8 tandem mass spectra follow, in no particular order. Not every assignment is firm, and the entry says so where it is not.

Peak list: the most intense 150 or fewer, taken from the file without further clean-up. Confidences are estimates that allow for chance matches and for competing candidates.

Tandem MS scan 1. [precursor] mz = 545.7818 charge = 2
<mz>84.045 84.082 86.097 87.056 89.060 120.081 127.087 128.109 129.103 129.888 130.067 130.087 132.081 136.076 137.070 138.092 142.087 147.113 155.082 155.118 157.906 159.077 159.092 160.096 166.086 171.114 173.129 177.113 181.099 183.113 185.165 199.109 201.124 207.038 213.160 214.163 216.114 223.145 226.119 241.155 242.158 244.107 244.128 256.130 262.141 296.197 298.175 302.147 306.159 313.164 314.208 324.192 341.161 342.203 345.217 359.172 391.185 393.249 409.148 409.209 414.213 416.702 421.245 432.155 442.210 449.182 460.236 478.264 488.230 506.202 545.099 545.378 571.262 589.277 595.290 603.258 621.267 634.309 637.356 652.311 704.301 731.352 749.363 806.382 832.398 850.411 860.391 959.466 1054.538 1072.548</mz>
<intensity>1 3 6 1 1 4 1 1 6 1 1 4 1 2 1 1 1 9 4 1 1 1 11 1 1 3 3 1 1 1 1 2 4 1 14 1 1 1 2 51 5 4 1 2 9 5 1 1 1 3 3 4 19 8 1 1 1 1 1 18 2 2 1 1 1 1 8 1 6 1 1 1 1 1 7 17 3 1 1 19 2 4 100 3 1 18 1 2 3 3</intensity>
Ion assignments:
* 147.113 = y1
* 262.141 = y2
* 409.209 = y3
* 595.290 = y4
* 652.311 = y5
* 749.363 = y6
* 850.411 = y7
* 142.087 = b1
* 241.155 = b2
* 342.203 = b3
* 129.103 = y1-H2O
* 130.087 = y1-NH3
* 244.128 = y2-H2O
* 731.352 = y6-H2O
* 832.398 = y7-H2O
* 416.702 = y7-H2O²⁺
* 223.145 = b2-H2O
* 324.192 = b3-H2O
* 421.245 = b4-H2O
* 478.264 = b5-H2O
* 213.160 = a2
* 314.208 = a3
* 127.087 = internal-PG-CO
* 155.082 = internal-PG
* 171.114 = internal-TP-CO
* 173.129 = internal-VT-CO
* 181.099 = internal-TP-H2O
* 183.113 = internal-VT-H2O
* 199.109 = internal-TP
* 201.124 = internal-VT
* 216.114 = internal-GW-CO
* 244.107 = internal-GW
* 256.130 = internal-TPG
* 298.175 = internal-VTP
* 341.161 = internal-PGW
* 442.210 = internal-TPGW
* 449.182 = internal-WFD
* 488.230 = internal-PGWF
* 506.202 = internal-GWFD
* 603.258 = internal-PGWFD
* 84.082 = immonium K-NH3
* 86.097 = immonium L/I
* 120.081 = immonium F
* 159.092 = immonium W
* 160.096 = immonium W isotope
* 214.163 = a2 isotope
* 242.158 = b2 isotope
Assignment: (+27.99)-LVTPGWFDK 0.75

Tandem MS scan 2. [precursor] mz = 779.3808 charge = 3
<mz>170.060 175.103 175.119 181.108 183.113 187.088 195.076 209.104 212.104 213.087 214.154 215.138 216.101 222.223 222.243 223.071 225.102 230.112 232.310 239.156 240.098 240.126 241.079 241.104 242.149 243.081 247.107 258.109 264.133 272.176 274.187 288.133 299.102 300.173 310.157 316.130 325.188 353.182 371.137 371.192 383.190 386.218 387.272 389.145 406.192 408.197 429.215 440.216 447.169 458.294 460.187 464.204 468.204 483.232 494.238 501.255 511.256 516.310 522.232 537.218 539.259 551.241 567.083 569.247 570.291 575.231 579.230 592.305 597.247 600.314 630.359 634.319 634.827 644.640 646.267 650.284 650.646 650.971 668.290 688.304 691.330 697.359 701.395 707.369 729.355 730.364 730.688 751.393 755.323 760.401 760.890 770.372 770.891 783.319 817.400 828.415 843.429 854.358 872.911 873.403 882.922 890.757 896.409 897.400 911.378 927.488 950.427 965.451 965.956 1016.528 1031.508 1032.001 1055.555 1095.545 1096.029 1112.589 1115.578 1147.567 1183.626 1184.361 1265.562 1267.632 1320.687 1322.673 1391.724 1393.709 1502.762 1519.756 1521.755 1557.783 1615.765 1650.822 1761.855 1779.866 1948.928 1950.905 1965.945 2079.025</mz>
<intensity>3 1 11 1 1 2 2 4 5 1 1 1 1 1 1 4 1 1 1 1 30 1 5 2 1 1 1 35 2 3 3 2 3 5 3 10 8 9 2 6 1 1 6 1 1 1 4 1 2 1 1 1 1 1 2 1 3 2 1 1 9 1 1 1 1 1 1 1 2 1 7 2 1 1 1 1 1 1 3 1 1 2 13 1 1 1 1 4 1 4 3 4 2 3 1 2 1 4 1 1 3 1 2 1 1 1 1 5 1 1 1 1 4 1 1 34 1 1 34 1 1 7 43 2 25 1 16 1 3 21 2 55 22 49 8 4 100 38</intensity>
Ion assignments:
* 175.119 = y1
* 274.187 = y2
* 387.272 = y3
* 516.310 = y4
* 630.359 = y5
* 701.395 = y6
* 1112.589 = y8
* 1183.626 = y9
* 1320.687 = y10
* 1391.724 = y11
* 760.401 = y12²⁺
* 1650.822 = y13
* 1779.866 = y14
* 1965.945 = y15
* 2079.025 = y16
* 258.109 = b2
* 371.192 = b3
* 1502.762 = y12-NH3
* 751.393 = y12-H2O²⁺
* 817.400 = y13-NH3²⁺
* 1761.855 = y14-H2O
* 1948.928 = y15-NH3
* 1031.508 = y16-NH3²⁺
* 240.098 = b2-H2O
* 241.079 = b2-NH3
* 353.182 = b3-H2O
* 539.259 = b4-H2O
* 230.112 = a2
* 181.108 = internal-AH-CO
* 209.104 = internal-AH
* 214.154 = internal-QI-CO
* 242.149 = internal-QI
* 272.176 = internal-IW-CO
* 288.133 = internal-WE-CO
* 300.173 = internal-IW
* 316.130 = internal-WE
* 408.197 = internal-QAHA
* 429.215 = internal-IWE
* 447.169 = internal-WEM
* 460.187 = internal-EMQA
* 468.204 = internal-MQAH
* 575.231 = internal-WEMQ
* 241.104 = b2-H2O isotope
* 1032.001 = y16-NH3²⁺ isotope
Assignment: EQIWEMQAHAGK(+226.08)ANELVR 0.90

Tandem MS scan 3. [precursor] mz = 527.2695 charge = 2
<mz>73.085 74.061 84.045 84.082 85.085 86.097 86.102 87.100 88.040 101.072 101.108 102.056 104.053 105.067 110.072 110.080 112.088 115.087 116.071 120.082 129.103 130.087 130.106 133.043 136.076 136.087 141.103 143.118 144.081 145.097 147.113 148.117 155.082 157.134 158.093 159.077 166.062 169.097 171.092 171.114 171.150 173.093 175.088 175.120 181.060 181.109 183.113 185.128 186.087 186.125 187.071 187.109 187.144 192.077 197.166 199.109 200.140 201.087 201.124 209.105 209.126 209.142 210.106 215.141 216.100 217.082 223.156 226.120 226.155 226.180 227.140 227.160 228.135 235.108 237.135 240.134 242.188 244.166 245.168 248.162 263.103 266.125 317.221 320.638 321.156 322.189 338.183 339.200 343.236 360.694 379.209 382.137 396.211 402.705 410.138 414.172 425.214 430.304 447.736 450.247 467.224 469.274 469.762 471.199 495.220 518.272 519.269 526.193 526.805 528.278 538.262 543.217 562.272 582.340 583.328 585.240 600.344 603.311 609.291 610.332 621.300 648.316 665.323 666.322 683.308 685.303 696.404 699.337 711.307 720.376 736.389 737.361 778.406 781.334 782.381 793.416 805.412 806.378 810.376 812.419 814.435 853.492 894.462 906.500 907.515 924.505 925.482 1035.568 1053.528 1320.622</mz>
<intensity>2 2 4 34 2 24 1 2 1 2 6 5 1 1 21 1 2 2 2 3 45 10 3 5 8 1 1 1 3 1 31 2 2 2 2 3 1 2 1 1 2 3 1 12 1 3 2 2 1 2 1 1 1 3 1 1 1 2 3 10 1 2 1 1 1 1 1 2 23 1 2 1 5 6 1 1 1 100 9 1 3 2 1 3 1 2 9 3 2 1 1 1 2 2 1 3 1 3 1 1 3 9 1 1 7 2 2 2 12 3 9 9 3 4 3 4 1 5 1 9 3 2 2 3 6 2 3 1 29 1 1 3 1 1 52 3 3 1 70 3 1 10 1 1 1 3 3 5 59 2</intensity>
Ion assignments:
* 147.113 = y1
* 244.166 = y2
* 343.236 = y3
* 853.492 = y8
* 414.172 = b4
* 543.217 = b5
* 320.638 = b6²⁺
* 711.307 = b7
* 810.376 = b8
* 129.103 = y1-H2O
* 130.087 = y1-NH3
* 226.155 = y2-H2O
* 227.140 = y2-NH3
* 263.103 = b5-H2O²⁺
* 683.308 = a7
* 782.381 = a8
* 1053.528 = precursor
* 84.045 = immonium E-H2O
* 84.082 = immonium K-NH3
* 88.040 = immonium D
* 101.108 = immonium K
* 102.056 = immonium E
* 112.088 = immonium R-NH3
* 85.085 = immonium K-NH3 isotope
* 130.106 = y1-H2O isotope
* 148.117 = y1 isotope
* 227.160 = y2-H2O isotope
* 245.168 = y2 isotope
Assignment: (+27.99)-GDGREPAVPK 0.85

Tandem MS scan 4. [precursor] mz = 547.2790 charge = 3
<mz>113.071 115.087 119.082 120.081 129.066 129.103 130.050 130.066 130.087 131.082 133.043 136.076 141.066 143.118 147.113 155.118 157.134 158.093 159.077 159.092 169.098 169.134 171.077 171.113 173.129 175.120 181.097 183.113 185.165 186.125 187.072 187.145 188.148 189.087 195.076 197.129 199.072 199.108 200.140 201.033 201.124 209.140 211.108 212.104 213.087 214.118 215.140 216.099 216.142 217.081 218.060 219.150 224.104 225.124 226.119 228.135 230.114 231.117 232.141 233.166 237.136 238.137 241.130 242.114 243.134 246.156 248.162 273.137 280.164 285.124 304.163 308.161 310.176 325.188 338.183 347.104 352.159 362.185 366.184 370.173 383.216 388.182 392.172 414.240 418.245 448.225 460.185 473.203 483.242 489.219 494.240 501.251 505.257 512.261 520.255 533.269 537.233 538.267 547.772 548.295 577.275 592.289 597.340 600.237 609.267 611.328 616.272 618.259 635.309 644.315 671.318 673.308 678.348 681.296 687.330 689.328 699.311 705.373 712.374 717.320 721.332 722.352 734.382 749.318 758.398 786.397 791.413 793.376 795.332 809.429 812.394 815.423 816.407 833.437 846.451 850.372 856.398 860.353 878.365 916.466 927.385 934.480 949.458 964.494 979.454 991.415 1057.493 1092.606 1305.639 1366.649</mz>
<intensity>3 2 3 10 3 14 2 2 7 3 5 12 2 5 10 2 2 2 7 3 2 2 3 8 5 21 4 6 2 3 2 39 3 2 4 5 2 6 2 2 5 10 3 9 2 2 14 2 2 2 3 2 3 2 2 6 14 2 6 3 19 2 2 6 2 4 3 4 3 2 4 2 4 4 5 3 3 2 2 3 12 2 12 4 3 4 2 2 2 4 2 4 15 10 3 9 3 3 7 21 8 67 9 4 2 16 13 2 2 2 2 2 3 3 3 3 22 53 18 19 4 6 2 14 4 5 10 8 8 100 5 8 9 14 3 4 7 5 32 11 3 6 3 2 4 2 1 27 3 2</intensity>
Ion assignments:
* 175.120 = y1
* 246.156 = y2
* 383.216 = y3
* 512.261 = y4
* 611.328 = y5
* 712.374 = y6
* 809.429 = y7
* 237.136 = b2
* 338.183 = b3
* 501.251 = b4
* 616.272 = b5
* 717.320 = b6
* 158.093 = y1-NH3
* 791.413 = y7-H2O
* 483.242 = b4-H2O
* 699.311 = b6-H2O
* 812.394 = b7-H2O
* 209.140 = a2
* 689.328 = a6
* 136.076 = immonium Y
* 238.137 = b2 isotope
Assignment: HVTYDTIPTVEHAR via the M+1 peak 0.99

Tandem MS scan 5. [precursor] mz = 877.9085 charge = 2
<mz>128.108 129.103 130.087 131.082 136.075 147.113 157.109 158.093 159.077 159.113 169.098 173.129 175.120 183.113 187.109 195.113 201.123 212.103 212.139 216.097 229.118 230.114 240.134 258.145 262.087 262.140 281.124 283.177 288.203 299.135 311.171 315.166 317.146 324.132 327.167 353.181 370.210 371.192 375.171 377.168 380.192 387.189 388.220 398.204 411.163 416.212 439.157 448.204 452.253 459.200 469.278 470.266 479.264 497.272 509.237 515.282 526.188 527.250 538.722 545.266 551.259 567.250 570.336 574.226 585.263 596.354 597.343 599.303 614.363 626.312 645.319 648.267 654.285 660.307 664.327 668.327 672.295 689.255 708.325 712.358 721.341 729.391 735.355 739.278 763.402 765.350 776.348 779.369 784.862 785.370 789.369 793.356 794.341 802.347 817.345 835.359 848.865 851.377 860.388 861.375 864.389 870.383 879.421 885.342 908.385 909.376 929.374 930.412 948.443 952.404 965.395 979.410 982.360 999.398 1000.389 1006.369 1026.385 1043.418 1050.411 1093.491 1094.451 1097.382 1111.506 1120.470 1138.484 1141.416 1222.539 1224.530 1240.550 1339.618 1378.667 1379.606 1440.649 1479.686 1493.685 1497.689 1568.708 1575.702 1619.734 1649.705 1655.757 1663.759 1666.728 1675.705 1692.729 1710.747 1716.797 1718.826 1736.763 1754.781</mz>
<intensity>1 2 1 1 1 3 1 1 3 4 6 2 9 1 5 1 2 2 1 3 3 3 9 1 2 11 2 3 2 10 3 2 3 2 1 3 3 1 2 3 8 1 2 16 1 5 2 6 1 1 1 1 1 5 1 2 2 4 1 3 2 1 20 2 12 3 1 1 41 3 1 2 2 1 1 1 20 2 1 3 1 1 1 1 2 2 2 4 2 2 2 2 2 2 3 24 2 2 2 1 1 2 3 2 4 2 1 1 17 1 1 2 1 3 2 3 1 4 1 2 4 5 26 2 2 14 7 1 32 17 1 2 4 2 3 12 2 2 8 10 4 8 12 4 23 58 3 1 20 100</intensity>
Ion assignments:
* 147.113 = y1
* 262.140 = y2
* 377.168 = y3
* 448.204 = y4
* 585.263 = y5
* 672.295 = y6
* 835.359 = y7
* 948.443 = y8
* 1111.506 = y9
* 1240.550 = y10
* 1339.618 = y11
* 1497.689 = y13
* 784.862 = y14²⁺
* 1655.757 = y15
* 187.109 = b2
* 258.145 = b3
* 315.166 = b4
* 416.212 = b5
* 515.282 = b6
* 1378.667 = b13
* 1493.685 = b14
* 129.103 = y1-H2O
* 130.087 = y1-NH3
* 567.250 = y5-H2O
* 654.285 = y6-H2O
* 817.345 = y7-H2O
* 1093.491 = y9-H2O
* 1222.539 = y10-H2O
* 1479.686 = y13-H2O
* 776.348 = y14-NH3²⁺
* 169.098 = b2-H2O
* 240.134 = b3-H2O
* 398.204 = b5-H2O
* 497.272 = b6-H2O
* 626.312 = b7-H2O
* 159.113 = a2
* 388.220 = a5
* 212.103 = internal-AGT-H2O
* 216.097 = internal-SAG
* 230.114 = internal-AGT
* 317.146 = internal-SAGT
* 324.132 = internal-HAD
* 387.189 = internal-GTVE
* 411.163 = internal-SHAD
* 439.157 = internal-HADD
* 459.200 = internal-YSHA
* 527.250 = internal-YLYS
* 136.075 = immonium Y
* 785.370 = y14²⁺ isotope
Assignment: VSAGTVEYLYSHADDK 0.90

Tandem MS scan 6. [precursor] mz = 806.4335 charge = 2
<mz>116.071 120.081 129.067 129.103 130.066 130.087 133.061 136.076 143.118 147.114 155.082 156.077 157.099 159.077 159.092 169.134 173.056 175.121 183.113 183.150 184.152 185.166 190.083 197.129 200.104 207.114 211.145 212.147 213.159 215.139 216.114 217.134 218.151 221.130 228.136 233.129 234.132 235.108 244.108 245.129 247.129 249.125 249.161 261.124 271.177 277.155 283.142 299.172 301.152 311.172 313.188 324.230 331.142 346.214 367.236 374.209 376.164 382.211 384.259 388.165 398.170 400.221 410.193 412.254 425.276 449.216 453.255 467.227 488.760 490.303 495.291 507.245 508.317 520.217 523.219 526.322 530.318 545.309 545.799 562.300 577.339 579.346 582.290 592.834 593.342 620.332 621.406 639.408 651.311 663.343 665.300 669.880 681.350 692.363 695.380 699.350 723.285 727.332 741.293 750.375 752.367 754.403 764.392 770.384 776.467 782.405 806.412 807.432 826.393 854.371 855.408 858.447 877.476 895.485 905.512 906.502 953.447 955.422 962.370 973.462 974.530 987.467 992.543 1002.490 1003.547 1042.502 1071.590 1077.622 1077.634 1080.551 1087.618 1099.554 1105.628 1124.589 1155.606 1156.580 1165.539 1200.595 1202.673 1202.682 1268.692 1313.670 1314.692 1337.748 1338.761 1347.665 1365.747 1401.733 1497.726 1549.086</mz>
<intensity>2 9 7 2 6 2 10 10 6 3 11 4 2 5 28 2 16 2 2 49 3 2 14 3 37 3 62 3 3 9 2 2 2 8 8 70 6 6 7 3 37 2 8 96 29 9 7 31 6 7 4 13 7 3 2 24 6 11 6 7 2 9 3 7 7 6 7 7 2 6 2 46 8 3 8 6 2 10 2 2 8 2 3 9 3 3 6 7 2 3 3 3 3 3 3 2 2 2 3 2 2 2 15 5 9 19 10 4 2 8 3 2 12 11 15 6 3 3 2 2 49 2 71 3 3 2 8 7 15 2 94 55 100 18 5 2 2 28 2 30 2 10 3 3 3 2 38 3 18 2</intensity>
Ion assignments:
* 247.129 = y2
* 410.193 = y3
* 507.245 = y4
* 620.332 = y5
* 973.462 = y8
* 1401.733 = y12
* 211.145 = b2
* 324.230 = b3
* 425.276 = b4
* 526.322 = b5
* 639.408 = b6
* 776.467 = b7
* 905.512 = b8
* 453.255 = b8²⁺
* 992.543 = b9
* 1105.628 = b10
* 1202.682 = b11
* 1365.747 = b12
* 692.363 = y12-H2O²⁺
* 508.317 = b5-H2O
* 974.530 = b9-H2O
* 1087.618 = b10-H2O
* 592.834 = b11-H2O²⁺
* 183.150 = a2
* 1077.634 = a10
* 1337.748 = a12
* 197.129 = internal-IT-H2O
* 215.139 = internal-IT
* 233.129 = internal-PY-CO
* 249.161 = internal-YI-CO
* 261.124 = internal-PY
* 277.155 = internal-YI
* 374.209 = internal-LPY
* 467.227 = internal-IHES
* 136.076 = immonium Y
* 184.152 = a2 isotope
* 212.147 = b2 isotope
* 234.132 = internal-PY-CO isotope
* 1338.761 = a12 isotope
Assignment: PLITTIHESLPYID 0.99

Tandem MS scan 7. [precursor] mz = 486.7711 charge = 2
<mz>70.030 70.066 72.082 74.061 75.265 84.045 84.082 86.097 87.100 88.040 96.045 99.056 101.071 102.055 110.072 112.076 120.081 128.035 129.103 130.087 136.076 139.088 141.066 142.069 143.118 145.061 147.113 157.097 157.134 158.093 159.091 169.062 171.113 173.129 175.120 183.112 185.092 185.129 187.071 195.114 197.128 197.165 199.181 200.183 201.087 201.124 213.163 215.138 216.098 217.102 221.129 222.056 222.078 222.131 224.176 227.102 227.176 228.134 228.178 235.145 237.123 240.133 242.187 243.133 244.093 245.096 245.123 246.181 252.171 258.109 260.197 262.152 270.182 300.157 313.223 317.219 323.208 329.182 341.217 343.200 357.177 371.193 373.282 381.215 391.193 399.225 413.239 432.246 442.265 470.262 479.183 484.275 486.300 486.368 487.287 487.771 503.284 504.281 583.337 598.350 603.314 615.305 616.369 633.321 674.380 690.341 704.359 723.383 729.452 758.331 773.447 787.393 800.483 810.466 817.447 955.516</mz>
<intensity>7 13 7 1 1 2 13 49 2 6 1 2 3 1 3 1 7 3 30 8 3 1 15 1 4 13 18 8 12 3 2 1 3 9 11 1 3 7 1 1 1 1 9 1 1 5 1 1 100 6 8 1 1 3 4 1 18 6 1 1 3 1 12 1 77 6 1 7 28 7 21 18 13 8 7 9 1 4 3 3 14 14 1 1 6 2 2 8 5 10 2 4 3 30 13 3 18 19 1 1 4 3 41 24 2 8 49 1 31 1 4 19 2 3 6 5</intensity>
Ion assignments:
* 147.113 = y1
* 246.181 = y2
* 317.219 = y3
* 432.246 = y4
* 503.284 = y5
* 616.369 = y6
* 729.452 = y7
* 800.483 = y8
* 244.093 = b2
* 357.177 = b3
* 470.262 = b4
* 129.103 = y1-H2O
* 130.087 = y1-NH3
* 145.061 = a1
* 216.098 = a2
* 329.182 = a3
* 442.265 = a4
* 143.118 = internal-AV-CO
* 157.134 = internal-AI-CO
* 171.113 = internal-AV
* 185.129 = internal-AI
* 187.071 = internal-AD
* 199.181 = internal-IL-CO
* 227.176 = internal-IL
* 258.109 = internal-ADA
* 300.157 = internal-LAD
* 371.193 = internal-LADA
* 413.239 = internal-ILAD
* 72.082 = immonium V
* 84.082 = immonium K-NH3
* 86.097 = immonium L/I
* 88.040 = immonium D
* 87.100 = immonium L/I isotope
* 200.183 = internal-IL-CO isotope
* 217.102 = a2 isotope
* 228.178 = internal-IL isotope
* 245.096 = b2 isotope
Assignment: D(+57.02)AILADAVK 0.60; or (+57.02)-DAILADAVK 0.30
These differ only in where the modification sits.

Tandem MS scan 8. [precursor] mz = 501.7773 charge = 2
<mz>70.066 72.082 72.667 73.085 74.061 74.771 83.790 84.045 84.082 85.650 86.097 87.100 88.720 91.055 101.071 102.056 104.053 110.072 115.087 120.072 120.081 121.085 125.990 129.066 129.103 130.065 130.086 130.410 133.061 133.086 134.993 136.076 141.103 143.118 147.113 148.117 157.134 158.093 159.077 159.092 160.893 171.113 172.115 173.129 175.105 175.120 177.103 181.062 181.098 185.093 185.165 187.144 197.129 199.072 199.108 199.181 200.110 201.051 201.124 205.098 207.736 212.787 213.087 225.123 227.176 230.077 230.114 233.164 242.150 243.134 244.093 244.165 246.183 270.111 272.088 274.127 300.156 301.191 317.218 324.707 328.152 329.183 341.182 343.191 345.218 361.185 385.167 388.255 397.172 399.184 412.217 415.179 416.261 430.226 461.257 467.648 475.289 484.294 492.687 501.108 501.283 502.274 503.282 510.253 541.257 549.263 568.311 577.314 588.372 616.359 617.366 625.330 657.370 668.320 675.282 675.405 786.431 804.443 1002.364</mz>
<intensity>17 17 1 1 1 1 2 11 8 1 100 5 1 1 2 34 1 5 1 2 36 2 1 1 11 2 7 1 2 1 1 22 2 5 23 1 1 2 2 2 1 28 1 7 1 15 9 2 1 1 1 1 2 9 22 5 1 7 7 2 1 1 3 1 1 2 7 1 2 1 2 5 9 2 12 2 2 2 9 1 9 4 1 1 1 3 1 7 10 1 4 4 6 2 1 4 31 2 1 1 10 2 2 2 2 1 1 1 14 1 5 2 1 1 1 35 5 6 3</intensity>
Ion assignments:
* 147.113 = y1
* 246.183 = y2
* 317.218 = y3
* 388.255 = y4
* 475.289 = y5
* 588.372 = y6
* 675.405 = y7
* 804.443 = y8
* 199.108 = b2
* 328.152 = b3
* 415.179 = b4
* 129.103 = y1-H2O
* 130.086 = y1-NH3
* 786.431 = y8-H2O
* 181.098 = b2-H2O
* 397.172 = b4-H2O
* 510.253 = b5-H2O
* 668.320 = b7-H2O
* 171.113 = a2
* 300.156 = a3
* 159.077 = internal-SA
* 173.129 = internal-SI-CO
* 201.124 = internal-SI
* 225.123 = internal-LE-H2O
* 230.114 = internal-SAA
* 242.150 = internal-AAV
* 243.134 = internal-LE
* 329.183 = internal-SAAV
* 72.082 = immonium V
* 84.045 = immonium E-H2O
* 84.082 = immonium K-NH3
* 86.097 = immonium L/I
* 102.056 = immonium E
* 73.085 = immonium V isotope
* 87.100 = immonium L/I isotope
* 148.117 = y1 isotope
* 172.115 = a2 isotope
* 200.110 = b2 isotope
Assignment: (+27.99)-GLESISAAVK 0.85

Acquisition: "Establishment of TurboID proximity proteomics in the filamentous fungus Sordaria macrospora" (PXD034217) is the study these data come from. Derived from Sordaria macrospora. The study establishes TurboID-based proximity labeling (BioID) in the filamentous fungus Sordaria macrospora, using the STRIPAK complex interactor SCI1 as bait. Four biological replicates of a deletion strain complemented with SCI1-TurboID and four of a control strain expressing free TurboID were biotin-boosted, and biotinylated proteins were affinity-enriched and quantified label-free. The proteins were cleaved with trypsin. Instrument: Q Exactive HF. Where isotope peaks gave a fragment's charge, it was converted to its singly charged m/z.